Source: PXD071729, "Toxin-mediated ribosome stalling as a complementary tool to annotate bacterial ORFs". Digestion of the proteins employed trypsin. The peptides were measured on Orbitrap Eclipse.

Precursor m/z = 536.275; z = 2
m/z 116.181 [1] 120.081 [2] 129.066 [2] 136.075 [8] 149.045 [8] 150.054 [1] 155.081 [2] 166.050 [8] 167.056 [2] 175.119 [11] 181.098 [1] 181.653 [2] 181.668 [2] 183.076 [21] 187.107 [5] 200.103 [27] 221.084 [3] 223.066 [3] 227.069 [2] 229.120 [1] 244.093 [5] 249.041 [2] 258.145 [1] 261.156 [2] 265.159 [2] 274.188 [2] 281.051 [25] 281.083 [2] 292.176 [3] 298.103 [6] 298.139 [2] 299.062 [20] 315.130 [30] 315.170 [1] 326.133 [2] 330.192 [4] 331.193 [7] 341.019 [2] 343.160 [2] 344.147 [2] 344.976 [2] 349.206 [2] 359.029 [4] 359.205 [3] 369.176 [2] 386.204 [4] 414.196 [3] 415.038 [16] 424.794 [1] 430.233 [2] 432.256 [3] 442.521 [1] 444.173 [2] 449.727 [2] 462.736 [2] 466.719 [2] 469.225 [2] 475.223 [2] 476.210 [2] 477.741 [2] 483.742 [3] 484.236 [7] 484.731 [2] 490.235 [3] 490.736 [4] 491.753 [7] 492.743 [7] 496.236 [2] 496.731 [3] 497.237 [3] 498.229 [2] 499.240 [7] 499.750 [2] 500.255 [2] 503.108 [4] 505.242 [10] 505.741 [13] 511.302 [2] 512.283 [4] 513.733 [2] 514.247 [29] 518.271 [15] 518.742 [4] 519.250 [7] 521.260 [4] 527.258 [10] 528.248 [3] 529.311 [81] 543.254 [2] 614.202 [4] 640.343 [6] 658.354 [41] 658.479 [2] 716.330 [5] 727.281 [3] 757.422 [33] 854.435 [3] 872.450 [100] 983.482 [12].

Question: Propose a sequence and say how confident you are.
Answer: AQDVEPSAVR, probability 99%

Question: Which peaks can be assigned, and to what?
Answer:
y1: 175.119
b2-NH3: 183.076
b2: 200.103
VE internal: 229.120
QD internal: 244.093
SAV internal: 258.145
y5++: 265.159
y2: 274.188
b3-NH3: 298.103
b3: 315.130
DVE-H2O internal: 326.133
QDV internal: 343.160
DVE internal: 344.147
a4: 386.204
b4: 414.196
y4: 432.256
y9-H2O++: 491.753
y5-H2O: 511.302
y5-NH3: 512.283
y5: 529.311
y6-H2O: 640.343
y6: 658.354
y7: 757.422
y8-H2O: 854.435
y8: 872.450
y9-NH3: 983.482
Likely also present: HC[Carbamidomethyl]GSGDLYGGNEPSR, 3+, precursor 535.90. Ions: y3 359.205, b6 614.202, y7 716.330, b7 727.281